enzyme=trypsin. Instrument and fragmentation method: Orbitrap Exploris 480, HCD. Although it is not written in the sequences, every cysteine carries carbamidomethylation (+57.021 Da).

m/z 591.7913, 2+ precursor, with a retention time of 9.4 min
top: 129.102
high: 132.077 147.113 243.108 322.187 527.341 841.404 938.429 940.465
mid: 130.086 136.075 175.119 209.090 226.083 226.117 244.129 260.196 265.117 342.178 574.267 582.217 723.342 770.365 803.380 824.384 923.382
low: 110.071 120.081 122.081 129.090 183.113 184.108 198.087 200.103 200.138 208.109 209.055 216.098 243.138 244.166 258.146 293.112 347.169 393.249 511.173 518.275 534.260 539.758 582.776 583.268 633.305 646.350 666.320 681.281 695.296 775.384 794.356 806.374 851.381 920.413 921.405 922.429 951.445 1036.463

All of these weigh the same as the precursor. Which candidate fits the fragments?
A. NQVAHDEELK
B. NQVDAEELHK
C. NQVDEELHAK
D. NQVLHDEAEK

It's A: NQVAHDEELK.

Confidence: high
Labelled peaks: 147.113 (y1), 260.196 (y2), 518.275 (y4), 633.305 (y5), 770.365 (y6), 841.404 (y7), 940.465 (y8), 243.108 (b2), 342.178 (b3), 923.382 (b8), 1036.463 (b9), 129.102 (y1-H2O), 130.086 (y1-NH3), 824.384 (y7-NH3), 226.083 (b2-NH3), 582.776 (p-H2O^2+), 583.268 (p-NH3^2+), 511.173 (HDEE internal), 110.071 (imm. H)